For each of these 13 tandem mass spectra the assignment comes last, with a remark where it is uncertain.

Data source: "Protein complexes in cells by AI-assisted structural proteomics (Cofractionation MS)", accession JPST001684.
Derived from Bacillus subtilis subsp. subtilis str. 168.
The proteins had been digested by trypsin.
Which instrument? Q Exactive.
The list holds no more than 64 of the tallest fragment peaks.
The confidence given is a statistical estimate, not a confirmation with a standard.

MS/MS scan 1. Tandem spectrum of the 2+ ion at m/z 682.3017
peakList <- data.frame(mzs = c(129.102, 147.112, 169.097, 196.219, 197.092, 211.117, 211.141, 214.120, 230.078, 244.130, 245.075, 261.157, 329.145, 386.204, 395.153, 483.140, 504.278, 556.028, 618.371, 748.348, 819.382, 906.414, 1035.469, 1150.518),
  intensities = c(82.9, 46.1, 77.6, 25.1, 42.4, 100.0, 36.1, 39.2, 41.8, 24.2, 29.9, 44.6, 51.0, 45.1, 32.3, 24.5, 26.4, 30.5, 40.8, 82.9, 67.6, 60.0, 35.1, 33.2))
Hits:
- VNDESASEQE(me)NK - favoured
- VNDESASE(me)QENK - outside chance
The site of the modification is ambiguous.
Assignments (top candidate):
y1-H2O 129.102
y6 748.348
y7 819.382
y8 906.414
b3 329.145
y1 147.112
y3-H2O 386.204
y2 261.157
b2-NH3 197.092
internal ND 230.078
b2 214.120
y9 1035.469
internal DE 245.075
y2-NH3 244.130

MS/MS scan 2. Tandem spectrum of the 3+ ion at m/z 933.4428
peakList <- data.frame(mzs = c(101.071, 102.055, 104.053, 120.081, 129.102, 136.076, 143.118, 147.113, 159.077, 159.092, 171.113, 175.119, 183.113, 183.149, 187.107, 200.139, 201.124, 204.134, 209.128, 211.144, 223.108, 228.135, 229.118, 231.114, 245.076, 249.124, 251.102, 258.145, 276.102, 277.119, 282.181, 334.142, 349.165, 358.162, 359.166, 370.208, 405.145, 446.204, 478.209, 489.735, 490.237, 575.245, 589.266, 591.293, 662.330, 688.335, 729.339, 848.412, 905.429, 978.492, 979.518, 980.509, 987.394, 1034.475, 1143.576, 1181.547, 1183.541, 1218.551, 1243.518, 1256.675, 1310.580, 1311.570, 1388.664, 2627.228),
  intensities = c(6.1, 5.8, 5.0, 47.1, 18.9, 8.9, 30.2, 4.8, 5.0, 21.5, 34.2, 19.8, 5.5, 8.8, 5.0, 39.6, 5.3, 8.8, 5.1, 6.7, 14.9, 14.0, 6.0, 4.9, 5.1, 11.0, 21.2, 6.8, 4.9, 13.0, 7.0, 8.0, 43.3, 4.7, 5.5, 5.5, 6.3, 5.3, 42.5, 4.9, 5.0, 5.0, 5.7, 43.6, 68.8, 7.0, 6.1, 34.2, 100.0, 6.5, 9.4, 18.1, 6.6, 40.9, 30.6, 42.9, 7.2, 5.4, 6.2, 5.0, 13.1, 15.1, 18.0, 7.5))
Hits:
- VASGMELSLKQEDVEFEGWAIEC[+71.0371]R as its M+1 isotope - probable
Assignments:
y7 905.429
y5 662.330
imm F 120.081
y4 591.293
y2 349.165
y9 1181.547
y3 478.209
y8 1034.475
b2 171.113
y6 848.412
a2 143.118
imm W 159.092
y1 175.119
b13 1388.664
y10 1310.580
internal EF 277.119
internal EF-CO 249.124
internal FEG 334.142
y22 2627.228
b7 688.335
b3 258.145
internal SGME 405.145
imm Q 101.071
internal VE 229.118
imm E 102.055
internal LS-H2O 183.113
b5 446.204
internal LS 201.124
internal ED 245.076
imm M 104.053
b6 575.245
internal AS 159.077
internal SGM 276.102

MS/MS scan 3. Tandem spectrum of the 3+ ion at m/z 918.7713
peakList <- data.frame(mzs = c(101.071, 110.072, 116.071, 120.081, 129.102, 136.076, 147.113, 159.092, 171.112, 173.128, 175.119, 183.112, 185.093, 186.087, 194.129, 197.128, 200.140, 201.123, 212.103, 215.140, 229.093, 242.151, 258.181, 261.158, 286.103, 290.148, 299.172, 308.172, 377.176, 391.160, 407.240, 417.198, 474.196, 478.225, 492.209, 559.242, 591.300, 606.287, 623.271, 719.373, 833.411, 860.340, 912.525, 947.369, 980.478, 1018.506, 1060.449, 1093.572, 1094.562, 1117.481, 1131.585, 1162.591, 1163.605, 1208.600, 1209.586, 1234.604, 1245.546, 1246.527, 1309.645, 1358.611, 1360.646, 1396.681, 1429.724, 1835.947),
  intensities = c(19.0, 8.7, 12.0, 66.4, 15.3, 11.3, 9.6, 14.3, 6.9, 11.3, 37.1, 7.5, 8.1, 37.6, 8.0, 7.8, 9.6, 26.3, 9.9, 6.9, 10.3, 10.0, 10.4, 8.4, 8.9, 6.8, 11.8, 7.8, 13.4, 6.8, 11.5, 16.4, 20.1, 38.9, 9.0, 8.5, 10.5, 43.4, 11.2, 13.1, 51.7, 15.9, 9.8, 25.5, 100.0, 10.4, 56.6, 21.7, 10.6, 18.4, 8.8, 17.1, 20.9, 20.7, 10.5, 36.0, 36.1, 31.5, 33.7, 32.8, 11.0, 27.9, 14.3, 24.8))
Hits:
- N(deam)GSEDRAESIGQLSTDIFNIQTSDR - favoured
Assignments:
y8 980.478
imm F 120.081
b10 1060.449
y7 833.411
y5 606.287
y4 478.225
internal GQ 186.087
y1 175.119
b12 1245.546
y11 1309.645
b13 1358.611
y12 1396.681
internal SI 201.123
b9 947.369
y9 1093.572
y10 1208.600
b9++ 474.196
imm Q 101.071
b11 1117.481
internal LSTD 417.198
b8 860.340
y3 377.176
y6 719.373
internal IGQ 299.172
internal SI-CO 173.128
b12++ 623.271
internal QL 242.151
b11++ 559.242
internal IF 261.158
internal SI-H2O 183.112
internal IG 171.112
y2 290.148

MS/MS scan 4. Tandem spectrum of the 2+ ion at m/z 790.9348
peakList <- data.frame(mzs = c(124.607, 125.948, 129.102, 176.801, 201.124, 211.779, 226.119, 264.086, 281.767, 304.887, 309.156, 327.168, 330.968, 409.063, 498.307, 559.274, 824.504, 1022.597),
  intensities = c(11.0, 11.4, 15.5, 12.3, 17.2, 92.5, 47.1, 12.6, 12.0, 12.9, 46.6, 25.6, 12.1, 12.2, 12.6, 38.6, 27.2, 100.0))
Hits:
- RLIDIVNPTPQTVD - uncertain
Assignments:
b9 1022.597
internal TPQ-H2O 309.156
y5 559.274
b7 824.504
internal TPQ 327.168
b4 498.307

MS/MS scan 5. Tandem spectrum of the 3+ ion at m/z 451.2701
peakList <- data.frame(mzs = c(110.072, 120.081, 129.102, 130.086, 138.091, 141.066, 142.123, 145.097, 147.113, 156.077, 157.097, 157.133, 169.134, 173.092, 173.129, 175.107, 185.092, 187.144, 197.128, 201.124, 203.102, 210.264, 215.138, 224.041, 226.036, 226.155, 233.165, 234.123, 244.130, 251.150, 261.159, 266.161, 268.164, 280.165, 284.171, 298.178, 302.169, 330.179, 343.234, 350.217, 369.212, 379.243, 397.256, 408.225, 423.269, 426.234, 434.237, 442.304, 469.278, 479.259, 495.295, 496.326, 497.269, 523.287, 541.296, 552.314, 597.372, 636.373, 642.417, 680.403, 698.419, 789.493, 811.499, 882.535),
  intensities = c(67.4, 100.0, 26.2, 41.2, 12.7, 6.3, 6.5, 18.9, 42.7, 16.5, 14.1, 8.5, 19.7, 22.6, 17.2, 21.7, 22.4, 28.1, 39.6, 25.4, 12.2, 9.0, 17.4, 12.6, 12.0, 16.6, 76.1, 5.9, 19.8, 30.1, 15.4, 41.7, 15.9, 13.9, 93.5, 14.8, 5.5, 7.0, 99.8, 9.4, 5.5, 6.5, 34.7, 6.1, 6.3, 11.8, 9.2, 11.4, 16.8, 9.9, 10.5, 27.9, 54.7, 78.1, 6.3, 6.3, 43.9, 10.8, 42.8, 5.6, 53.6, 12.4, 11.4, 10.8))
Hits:
- TTLT(-h2o)AAITTVLHK - outside chance
- T(-h2o)TLTAAITTVLHK - outside chance
- TT(-h2o)LTAAITTVLHK - outside chance
The site of the modification is ambiguous.
Assignments (top candidate):
y2 284.171
b6-H2O 523.287
imm H 110.072
y6 698.419
y5 597.372
y1 147.113
y2-H2O 266.161
y1-NH3 130.086
y3 397.256
y4 496.326
y1-H2O 129.102
b2-H2O 185.092
a2 175.107
internal LT(-h2o)A 268.164
b3-H2O 298.178
b2 203.102
y7 811.499
b7-H2O 636.373
y8 882.535
internal VLH 350.217
y3-H2O 379.243
b6 541.296
y6-H2O 680.403
internal TTV 302.169
internal TLT(-h2o)A 369.212

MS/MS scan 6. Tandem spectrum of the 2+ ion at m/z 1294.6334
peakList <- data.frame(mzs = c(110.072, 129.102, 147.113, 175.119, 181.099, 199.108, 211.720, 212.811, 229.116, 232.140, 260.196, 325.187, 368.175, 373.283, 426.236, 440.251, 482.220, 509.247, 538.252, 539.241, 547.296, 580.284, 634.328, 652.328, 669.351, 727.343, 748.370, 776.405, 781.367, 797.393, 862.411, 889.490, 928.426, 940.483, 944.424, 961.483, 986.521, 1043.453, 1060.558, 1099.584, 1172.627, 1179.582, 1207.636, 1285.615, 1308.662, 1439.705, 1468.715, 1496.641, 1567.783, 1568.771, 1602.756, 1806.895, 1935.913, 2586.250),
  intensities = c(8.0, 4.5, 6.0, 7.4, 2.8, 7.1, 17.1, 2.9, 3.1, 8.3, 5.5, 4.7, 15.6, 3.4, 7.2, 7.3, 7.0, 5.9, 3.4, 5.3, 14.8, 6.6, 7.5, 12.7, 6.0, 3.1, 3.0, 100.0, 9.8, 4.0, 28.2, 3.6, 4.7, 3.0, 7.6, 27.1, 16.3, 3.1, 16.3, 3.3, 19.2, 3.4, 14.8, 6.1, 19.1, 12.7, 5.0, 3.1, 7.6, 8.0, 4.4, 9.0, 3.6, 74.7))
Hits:
- MVHNGIEYGDMQLISESYFILK as its M+1 isotope - secure
Modified residues: none | Formula: C117H179N27O35S2 | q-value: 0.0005
Assignments:
y8 986.521
b3 368.175
b6 652.328
b7 781.367
y15 1806.895
imm H 110.072
b8 944.424
b4 482.220
precursor-NH3++ 1285.615
y1 147.113
y2 260.196
b5 539.241
y1-H2O 129.102
y16 1935.913
y3 373.283
y9 1099.584

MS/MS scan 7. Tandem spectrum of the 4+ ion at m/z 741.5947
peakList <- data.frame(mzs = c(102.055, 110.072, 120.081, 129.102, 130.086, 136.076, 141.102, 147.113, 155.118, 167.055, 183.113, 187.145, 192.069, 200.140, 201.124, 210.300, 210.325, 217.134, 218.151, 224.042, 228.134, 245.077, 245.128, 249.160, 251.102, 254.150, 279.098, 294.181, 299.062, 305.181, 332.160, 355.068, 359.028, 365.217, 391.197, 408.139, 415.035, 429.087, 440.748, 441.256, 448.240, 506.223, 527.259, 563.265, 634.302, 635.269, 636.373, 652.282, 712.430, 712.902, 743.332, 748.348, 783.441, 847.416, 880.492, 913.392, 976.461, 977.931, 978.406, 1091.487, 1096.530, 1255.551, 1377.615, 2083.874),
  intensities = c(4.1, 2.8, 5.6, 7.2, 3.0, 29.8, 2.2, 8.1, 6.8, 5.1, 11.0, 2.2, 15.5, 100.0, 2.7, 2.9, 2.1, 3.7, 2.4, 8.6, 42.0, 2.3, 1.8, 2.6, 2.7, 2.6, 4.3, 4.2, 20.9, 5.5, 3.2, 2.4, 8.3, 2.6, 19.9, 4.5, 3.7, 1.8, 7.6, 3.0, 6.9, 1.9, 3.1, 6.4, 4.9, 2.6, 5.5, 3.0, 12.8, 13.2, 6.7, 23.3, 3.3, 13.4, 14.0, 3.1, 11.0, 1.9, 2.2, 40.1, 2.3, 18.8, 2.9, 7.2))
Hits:
- GTRPDTN(deam)EEIERHSSDEEPFSALAFK - probable
Modified residues: deamidation on N7 | Formula: C126H191N35O48 | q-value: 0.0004
Assignments:
y8 880.492
y3++ 183.113
y1 147.113
y8++ 440.748
y1-H2O 129.102
b18 2083.874
b7 743.332
imm F 120.081
y6 636.373
y2 294.181
imm E 102.055
y7 783.441
b5 527.259
b16++ 913.392
y1-NH3 130.086
b17+++ 652.282
imm H 110.072
y3 365.217
b17++ 977.931

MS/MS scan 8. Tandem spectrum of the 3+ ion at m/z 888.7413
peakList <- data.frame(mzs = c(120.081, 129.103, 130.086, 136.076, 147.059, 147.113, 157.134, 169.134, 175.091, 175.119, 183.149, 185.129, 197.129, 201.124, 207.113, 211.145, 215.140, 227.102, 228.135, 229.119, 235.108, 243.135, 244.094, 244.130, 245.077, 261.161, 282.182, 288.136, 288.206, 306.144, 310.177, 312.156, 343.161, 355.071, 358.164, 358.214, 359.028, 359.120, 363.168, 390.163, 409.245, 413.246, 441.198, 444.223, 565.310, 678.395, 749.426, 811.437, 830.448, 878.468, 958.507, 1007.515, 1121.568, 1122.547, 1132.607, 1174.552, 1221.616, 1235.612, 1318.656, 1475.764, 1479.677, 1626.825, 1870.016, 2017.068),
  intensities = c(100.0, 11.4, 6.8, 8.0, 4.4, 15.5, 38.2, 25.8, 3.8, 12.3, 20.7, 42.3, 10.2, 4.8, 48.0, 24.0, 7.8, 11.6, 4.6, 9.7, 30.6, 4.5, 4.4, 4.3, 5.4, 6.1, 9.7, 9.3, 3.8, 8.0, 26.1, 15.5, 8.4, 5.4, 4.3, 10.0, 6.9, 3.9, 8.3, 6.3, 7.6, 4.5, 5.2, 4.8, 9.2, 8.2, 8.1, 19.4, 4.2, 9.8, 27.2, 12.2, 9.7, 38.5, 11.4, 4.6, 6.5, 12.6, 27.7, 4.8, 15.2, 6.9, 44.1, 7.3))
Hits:
- MAPEYGATC[+71.0371]GFFPVDEEALNYLR - probable
Assignments:
imm F 120.081
y9 1122.547
y11 1318.656
internal PVD 312.156
y1 175.119
y8 1007.515
y7 878.468
y4 565.310
y5 678.395
y6 749.426
imm Y 136.076
y10 1221.616
internal PVDE 441.198
a2 175.091
y2 288.206

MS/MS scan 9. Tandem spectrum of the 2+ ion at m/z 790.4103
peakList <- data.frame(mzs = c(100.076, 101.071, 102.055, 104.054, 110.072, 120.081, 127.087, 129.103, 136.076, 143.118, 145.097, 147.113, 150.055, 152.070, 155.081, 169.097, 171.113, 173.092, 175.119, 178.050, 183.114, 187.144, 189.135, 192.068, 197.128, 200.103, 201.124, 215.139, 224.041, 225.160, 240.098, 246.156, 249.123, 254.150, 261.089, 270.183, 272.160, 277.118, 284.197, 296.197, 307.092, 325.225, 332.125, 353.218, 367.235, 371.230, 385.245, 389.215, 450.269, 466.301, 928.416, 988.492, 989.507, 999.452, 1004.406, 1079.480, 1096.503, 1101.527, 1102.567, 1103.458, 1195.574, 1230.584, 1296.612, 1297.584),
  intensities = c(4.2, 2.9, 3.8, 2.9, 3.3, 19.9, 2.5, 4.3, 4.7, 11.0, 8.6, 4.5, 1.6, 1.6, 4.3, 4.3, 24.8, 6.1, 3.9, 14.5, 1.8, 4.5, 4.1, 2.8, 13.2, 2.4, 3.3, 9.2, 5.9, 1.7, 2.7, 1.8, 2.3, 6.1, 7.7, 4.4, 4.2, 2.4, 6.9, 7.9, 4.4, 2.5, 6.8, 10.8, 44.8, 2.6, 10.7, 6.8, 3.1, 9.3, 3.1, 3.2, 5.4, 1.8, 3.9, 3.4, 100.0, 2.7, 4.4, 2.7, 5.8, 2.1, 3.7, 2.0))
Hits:
- AVITVPAYFNDAE(me)R - favoured
- AVITVPAYFNDAER(me) - outside chance
The site of the modification is ambiguous.
Assignments (top candidate):
y9 1096.503
b4-H2O 367.235
b2 171.113
imm F 120.081
internal VP 197.128
a2 143.118
b4 385.245
b5-H2O 466.301
internal IT 215.139
b3 284.197
y3 389.215
y10 1195.574
imm Y 136.076
internal IT-CO 187.144
internal PA 169.097
y1 175.119
y11 1296.612
y9-NH3 1079.480
internal TV 201.124
y7 928.416
y8 999.452
internal TV-H2O 183.114

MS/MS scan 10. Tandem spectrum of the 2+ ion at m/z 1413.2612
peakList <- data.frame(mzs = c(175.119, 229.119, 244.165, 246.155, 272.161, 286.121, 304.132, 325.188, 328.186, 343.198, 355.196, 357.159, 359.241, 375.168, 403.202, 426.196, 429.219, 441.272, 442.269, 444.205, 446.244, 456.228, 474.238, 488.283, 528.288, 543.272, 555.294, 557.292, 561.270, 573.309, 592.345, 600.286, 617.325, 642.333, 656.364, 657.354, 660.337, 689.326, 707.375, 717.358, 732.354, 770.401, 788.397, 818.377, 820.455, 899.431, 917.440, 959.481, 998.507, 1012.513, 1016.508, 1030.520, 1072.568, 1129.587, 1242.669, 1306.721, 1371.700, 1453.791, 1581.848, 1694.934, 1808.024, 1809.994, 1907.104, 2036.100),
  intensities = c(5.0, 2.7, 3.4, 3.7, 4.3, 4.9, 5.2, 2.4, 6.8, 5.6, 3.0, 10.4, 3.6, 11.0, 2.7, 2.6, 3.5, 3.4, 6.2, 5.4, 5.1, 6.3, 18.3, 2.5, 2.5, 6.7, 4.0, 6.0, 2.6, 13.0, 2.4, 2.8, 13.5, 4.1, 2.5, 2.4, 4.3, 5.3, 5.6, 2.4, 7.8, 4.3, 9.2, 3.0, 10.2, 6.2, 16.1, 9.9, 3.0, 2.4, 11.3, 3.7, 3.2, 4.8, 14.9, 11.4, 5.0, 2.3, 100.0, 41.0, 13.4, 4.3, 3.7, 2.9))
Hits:
- AMTAVVSGAEVILPLEGLINIDEEIAR as its M+2 isotope - secure
Modified residues: none | Formula: C124H211N31O41S | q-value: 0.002
Assignments:
b16 1581.848
y15 1694.934
b5 474.238
b10 917.440
b13 1242.669
y5 617.325
y16 1808.024
b6 573.309
b11 1016.508
b4 375.168
b4-H2O 357.159
y8 959.481
b9 788.397
y6 732.354
b5-H2O 456.228
b10-H2O 899.431
internal VVSG 343.198
b3 304.132
a5 446.244
y12 1371.700
y1 175.119
b3-H2O 286.121
b12 1129.587
b7 660.337
internal TAV 272.161
b7-H2O 642.333
b6-H2O 555.294
y17 1907.104
y2 246.155
y3 359.241
y9 1072.568
b11-H2O 998.507
internal MTAV 403.202
internal EV 229.119
y4 488.283
b8 717.358

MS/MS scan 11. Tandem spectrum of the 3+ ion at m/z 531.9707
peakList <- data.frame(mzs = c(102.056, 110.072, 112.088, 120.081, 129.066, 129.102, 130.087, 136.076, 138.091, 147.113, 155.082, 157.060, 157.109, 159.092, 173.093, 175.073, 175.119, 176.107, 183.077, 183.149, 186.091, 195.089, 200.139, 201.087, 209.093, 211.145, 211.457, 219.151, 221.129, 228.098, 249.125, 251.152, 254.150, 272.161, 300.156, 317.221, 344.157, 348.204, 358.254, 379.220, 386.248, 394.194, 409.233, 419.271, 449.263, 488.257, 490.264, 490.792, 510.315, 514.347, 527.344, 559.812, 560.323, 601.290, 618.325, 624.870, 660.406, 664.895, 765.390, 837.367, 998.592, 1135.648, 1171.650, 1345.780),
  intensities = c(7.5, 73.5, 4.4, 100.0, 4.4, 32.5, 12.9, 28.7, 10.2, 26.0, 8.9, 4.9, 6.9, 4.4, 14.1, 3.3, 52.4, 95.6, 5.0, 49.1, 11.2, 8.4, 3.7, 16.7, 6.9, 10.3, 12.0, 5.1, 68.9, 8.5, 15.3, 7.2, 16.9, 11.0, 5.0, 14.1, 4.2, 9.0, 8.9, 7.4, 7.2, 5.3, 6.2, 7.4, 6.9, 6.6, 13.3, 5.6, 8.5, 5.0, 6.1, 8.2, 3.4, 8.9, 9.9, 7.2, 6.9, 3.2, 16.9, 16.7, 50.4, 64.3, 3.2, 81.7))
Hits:
- FTPLHGTANKPVRR - probable
Modified residues: none | Formula: C71H116N24O18 | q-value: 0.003
Assignments:
imm F 120.081
y12 1345.780
imm H 110.072
a2 221.129
y10 1135.648
y1 175.119
y9 998.592
internal PL-CO 183.149
b2 249.125
internal TA 173.093
internal PL 211.145
internal PLH 348.204
internal TA-H2O 155.082
y4-NH3 510.315
internal HG 195.089
y10-NH3++ 559.812
internal LH 251.152
y11++ 624.870
y12+++ 449.263
y1-H2O 157.109
y4 527.344
y9-H2O++ 490.792
imm R-NH3 112.088
internal GTAN 344.157

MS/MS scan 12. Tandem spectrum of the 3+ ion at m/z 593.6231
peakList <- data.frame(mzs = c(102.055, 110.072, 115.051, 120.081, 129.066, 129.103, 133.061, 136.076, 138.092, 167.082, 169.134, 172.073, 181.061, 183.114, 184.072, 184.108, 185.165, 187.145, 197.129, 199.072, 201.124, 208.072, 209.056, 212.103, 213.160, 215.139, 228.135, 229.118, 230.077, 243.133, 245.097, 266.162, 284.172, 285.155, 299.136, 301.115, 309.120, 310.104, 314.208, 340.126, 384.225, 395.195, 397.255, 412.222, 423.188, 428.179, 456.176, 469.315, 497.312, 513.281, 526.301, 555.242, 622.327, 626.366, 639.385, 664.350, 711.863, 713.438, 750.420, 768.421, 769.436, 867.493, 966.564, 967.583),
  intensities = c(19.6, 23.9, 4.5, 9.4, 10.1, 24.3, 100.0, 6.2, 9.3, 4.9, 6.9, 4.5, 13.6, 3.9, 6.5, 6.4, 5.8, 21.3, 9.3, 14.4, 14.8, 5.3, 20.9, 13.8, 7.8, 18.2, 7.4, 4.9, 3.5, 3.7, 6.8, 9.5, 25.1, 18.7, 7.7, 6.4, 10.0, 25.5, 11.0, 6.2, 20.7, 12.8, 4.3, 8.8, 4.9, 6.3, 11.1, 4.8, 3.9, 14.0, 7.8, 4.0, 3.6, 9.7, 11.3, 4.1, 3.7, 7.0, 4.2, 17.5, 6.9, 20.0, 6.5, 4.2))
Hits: no reliable match

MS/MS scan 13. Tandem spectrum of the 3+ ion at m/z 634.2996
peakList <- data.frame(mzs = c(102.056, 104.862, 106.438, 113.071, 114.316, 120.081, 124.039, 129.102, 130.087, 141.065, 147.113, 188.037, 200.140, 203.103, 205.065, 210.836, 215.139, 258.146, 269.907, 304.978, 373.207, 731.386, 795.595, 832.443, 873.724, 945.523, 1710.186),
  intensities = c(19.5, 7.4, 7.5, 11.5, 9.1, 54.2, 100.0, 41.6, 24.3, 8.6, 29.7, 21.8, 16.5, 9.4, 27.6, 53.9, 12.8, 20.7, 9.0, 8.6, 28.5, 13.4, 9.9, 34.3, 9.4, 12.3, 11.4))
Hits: no confident match